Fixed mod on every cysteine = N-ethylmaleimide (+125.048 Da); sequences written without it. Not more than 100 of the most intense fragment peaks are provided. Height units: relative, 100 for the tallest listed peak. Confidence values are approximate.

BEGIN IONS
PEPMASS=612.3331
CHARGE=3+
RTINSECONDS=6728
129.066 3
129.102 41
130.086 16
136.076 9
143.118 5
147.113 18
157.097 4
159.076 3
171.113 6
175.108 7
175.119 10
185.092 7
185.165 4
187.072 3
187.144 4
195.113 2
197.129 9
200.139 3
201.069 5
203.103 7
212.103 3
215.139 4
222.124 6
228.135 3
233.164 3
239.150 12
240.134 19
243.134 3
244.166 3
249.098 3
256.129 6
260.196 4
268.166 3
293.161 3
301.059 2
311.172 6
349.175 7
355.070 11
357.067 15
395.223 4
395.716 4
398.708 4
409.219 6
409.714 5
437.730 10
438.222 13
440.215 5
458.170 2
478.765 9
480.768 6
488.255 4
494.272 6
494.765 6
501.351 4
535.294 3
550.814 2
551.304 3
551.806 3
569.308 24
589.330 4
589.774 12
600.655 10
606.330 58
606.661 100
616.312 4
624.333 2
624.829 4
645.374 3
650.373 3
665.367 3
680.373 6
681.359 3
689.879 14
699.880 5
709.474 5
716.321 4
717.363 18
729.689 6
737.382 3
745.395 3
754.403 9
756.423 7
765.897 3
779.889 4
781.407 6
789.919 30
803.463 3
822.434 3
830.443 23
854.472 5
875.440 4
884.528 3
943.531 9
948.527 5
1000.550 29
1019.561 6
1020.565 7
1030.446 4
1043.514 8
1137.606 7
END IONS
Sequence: QKAELQHGILTQCIK [confident]
Calculated mass: 1833.9771 Da | Error: +0.2 ppm | Matched intensity: 68% | Precursor neutral mass: 1833.977 Da
What each peak is:
* 129.10 = y1-18
* 130.09 = y1-17
* 143.12 = int(GI-28)
* 147.11 = y1
* 171.11 = int(GI)
* 187.14 = int(LT-28)
* 197.13 = int(LT-18)
* 200.14 = int(KA)
* 215.14 = int(LT)
* 239.15 = b2-18
* 240.13 = b2-17
* 243.13 = int(EL)
* 260.20 = y2
* 311.17 = b3-17
* 409.22 = b7-18^2
* 409.71 = b7-17^2
* 437.73 = b8-18^2
* 438.22 = b8-17^2
* 440.22 = b4-17
* 458.17 = int(TQC)
* 488.26 = y3
* 494.27 = b9-18^2
* 494.77 = b9-17^2
* 550.81 = b10-18^2
* 551.30 = b10-17^2
* 551.81 = b10-17^2 iso1
* 569.31 = y9^2
* 606.33 = precursor-18^3
* 606.66 = precursor-17^3
* 616.31 = y4
* 624.33 = y10-18^2
* 624.83 = y10-17^2
* 665.37 = b12-18^2
* 680.37 = b6-18
* 681.36 = b6-17
* 689.88 = y11^2
* 717.36 = y5
* 745.40 = y12-18^2
* 754.40 = y12^2
* 779.89 = b13-17^2
* 781.41 = y13-17^2
* 789.92 = y13^2
* 830.44 = y6
* 875.44 = b8-17
* 943.53 = y7
* 1000.55 = y8
* 1137.61 = y9

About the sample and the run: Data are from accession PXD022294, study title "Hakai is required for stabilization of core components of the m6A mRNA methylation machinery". The sample comes from Drosophila melanogaster. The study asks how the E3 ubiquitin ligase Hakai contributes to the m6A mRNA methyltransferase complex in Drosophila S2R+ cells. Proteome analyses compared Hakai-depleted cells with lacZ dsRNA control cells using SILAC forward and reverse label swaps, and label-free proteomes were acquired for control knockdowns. Sample conditions: strain: S2R+; material: cells; genotype: control knockdown (lacZ dsRNA). Digestion: trypsin. These are HCD spectra acquired on Q Exactive Plus.